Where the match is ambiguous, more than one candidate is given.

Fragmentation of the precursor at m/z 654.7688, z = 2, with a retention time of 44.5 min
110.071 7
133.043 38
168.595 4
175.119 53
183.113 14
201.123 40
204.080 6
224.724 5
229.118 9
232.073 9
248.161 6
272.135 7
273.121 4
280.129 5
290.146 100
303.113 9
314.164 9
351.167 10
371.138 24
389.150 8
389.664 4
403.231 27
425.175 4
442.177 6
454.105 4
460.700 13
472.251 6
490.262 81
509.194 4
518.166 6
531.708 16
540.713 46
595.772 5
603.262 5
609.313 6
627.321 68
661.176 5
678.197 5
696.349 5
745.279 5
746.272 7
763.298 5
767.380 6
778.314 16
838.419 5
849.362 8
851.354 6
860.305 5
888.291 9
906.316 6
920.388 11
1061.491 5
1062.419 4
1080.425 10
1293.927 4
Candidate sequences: {"EVC[Carbamidomethyl]AAC[Trioxidation]HSLDR": "highly likely"}
Modifications: carbamidomethylation on C3 and trioxidation on C6 | Formula: C49H81N17O21S2 | Share of listed intensity explained: 84% | Cleavages seen: 9 of 10 | Species: Saccharomyces cerevisiae | Neutral mass: 1307.523 Da | Order not fixed by the main ion series: E1-V2
Annotated peaks: immonium H = 110.07 | immonium C(cam) = 133.04 | y1+ = 175.12 | a2+ = 201.12 | internal-C[Carbamidomethyl]A-CO = 204.08 | b2+ = 229.12 | internal-C[Carbamidomethyl]A = 232.07 | y2-H2O+ = 272.14 | y2-NH3+ = 273.12 | y2+ = 290.15 | internal-C[Carbamidomethyl]AA = 303.11 | y5++ = 314.16 | b3-H2O+ = 371.14 | b3+ = 389.15 | y6++ = 389.66 | y3+ = 403.23 | y7++ = 425.18 | b4-H2O+ = 442.18 | internal-C[Carbamidomethyl]AAC[Trioxidation] = 454.11 | y8++ = 460.70 | y4-H2O+ = 472.25 | y4+ = 490.26 | y9-H2O++ = 531.71 | y9++ = 540.71 | y5-H2O+ = 609.31 | y5+ = 627.32 | y6+ = 778.31 | y7+ = 849.36 | b8-H2O+ = 888.29 | b8+ = 906.32 | y8+ = 920.39 | y9-H2O+ = 1062.42 | y9+ = 1080.43

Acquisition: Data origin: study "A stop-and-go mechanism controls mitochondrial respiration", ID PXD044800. Organism of origin: Saccharomyces cerevisiae. Sample details: material: mitochondria. Enzyme used for proteolysis: trypsin. Instrument for these spectra: Orbitrap Exploris 480.